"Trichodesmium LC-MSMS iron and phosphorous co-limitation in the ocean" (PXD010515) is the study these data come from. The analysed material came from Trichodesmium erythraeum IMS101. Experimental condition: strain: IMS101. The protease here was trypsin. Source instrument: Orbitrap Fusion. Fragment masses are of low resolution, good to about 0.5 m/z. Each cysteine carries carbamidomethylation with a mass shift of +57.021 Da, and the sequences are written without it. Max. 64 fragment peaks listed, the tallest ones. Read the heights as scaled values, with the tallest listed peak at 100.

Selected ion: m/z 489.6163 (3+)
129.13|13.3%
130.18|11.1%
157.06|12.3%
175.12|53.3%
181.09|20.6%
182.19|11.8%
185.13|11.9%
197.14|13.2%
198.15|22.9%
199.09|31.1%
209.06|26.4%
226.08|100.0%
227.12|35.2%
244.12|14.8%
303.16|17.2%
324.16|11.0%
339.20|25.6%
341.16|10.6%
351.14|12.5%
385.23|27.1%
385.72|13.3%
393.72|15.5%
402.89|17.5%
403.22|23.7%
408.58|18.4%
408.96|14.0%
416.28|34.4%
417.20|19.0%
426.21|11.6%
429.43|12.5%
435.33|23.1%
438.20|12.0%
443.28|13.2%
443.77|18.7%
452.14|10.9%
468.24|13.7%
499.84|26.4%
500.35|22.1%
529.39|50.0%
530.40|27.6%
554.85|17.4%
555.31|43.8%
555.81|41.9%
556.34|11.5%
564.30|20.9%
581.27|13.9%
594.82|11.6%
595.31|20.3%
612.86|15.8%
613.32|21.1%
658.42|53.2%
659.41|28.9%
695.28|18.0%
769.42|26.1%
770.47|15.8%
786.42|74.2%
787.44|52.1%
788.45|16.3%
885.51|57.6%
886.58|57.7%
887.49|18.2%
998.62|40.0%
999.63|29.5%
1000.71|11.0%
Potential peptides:
1) ENPQIVQELLKR (99%)
Mods: none; Chemical formula: C64H111N19O20; Precursor error: +1.2 ppm; Share of listed intensity explained: 45%; Bonds covered: 10 of 11; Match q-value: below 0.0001; Observed mass: 1465.827 Da; Order not shown by the fragments: E1-N2
Peak assignments:
157.06,y1-H2O
175.12,y1
226.08,b2-H2O
244.12,b2
303.16,y2
341.16,b3
393.72,y6²⁺
416.28,y3
443.77,y7²⁺
452.14,b4-NH3
499.84,y8²⁺
529.39,y4
564.30,b5-H2O or y9²⁺
612.86,y10²⁺
658.42,y5
659.41,y5+i
769.42,y6-NH3
770.47,y6-NH3+i
786.42,y6
885.51,y7
998.62,y8
999.63,y8+i